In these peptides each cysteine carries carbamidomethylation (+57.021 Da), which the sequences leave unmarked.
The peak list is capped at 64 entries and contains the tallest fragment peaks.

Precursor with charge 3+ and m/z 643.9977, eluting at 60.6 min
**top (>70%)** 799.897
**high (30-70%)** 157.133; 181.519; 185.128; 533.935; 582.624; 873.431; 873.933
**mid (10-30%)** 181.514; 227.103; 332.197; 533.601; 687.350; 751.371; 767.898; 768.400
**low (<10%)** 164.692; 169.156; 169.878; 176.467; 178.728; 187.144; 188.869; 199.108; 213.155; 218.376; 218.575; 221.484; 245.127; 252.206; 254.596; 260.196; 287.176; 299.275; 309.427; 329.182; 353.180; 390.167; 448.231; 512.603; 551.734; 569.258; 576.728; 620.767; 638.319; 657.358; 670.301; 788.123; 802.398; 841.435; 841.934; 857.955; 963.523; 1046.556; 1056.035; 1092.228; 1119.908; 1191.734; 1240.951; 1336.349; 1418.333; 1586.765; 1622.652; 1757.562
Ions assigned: a2 (157.133); b2 (185.128); y2 (260.196); b3 (332.197); int. PEY (390.167); y13³⁺ (533.601); y13³⁺ 13C (533.935); y14³⁺ (582.624); prec-NH3³⁺ (638.319); y12²⁺ (751.371); y13-CH4SO²⁺ (767.898); y13-CH4SO²⁺ 13C (768.400); y13²⁺ (799.897); y14-CH4SO²⁺ (841.435); y14-CH4SO²⁺ 13C (841.934); y14²⁺ (873.431); y14²⁺ 13C (873.933); y8 (963.523); y9-CH4SO (1046.556)
Match: AIFPEYVM[+15.9949]FGREDVLK [0.90]
Formula: C90H136N20O25S
Matched intensity: 65%
Bond coverage: 5 of 15
From protein: Protein kinase domain-containing protein (CHLRE_10g434500v5, A0A2K3DA31)
Position in protein: 473-488
Observed mass: 1928.971 Da

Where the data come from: Species of origin: Chlamydomonas reinhardtii. The study determines the structure of retrograde intraflagellar transport trains in Chlamydomonas cilia using cryo-electron tomography and in situ cross-linking mass spectrometry. Cilia from a temperature-sensitive dynein-2 mutant, shifted to the restrictive temperature to enrich retrograde trains, were cross-linked with DSSO during deciliation. Size-exclusion fractions of the digest were analysed by LC-MS in two independent preparations. Sample details: strain: CC-4422 (dhc1b-3, mt+); genotype: dhc1b-3 temperature-sensitive dynein-2 heavy chain mutant; material: cilia; treatment: 34 °C for 10 hours, in situ DSSO cross-linking; medium: Tris-acetate-phosphate (TAP); extract: DSSO cross-linked peptides, size exclusion chromatography fraction; fraction: SEC C4. Proteolytic enzyme: trypsin. What were the spectra measured on? Orbitrap Eclipse.